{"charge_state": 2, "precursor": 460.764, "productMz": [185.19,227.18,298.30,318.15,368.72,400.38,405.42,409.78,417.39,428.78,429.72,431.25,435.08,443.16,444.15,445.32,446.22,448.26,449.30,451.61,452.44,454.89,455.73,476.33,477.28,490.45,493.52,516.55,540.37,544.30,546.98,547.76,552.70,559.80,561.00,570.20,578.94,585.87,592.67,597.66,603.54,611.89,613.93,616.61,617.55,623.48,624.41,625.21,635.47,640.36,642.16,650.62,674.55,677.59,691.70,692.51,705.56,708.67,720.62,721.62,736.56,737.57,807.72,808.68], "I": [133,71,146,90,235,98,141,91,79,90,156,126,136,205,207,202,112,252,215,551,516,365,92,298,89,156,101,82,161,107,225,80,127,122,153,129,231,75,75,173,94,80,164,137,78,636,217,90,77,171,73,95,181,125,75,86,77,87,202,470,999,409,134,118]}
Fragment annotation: [(405.42, "y3+ +ETR"), (476.33, "y4+ +A"), (623.48, "y5+ +F"), (736.56, "y6+ +L"), (807.72, "y7+ +A"), (185.19, "b2+ +IA"), (298.30, "b3+ +L"), (516.55, "b5+ +FA"), (417.39, "a4+"), (451.61, "parent-H2O++"), (477.28, "y4+ isotope"), (624.41, "y5+ isotope"), (737.57, "y6+ isotope")]
Top candidate: IALFAETR
Estimated confidence: possible, 50%
Other candidates: IAIFAETR [possible, 50%]
I/L variants: identical fragment masses.

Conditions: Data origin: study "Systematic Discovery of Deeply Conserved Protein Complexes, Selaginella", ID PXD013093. Taxonomy: Selaginella moellendorffii. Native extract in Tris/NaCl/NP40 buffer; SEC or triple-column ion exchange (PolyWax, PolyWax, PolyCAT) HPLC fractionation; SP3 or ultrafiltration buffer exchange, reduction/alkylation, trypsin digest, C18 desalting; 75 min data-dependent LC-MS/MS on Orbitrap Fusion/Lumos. Sample conditions: run type: fraction series; material: green tissue; extract: native protein extract, size exclusion chromatography; fraction: SEC fraction 04. Digest: trypsin. The peptides were measured on Orbitrap Fusion Lumos. The fragment scans are low resolution (about ±0.5 m/z).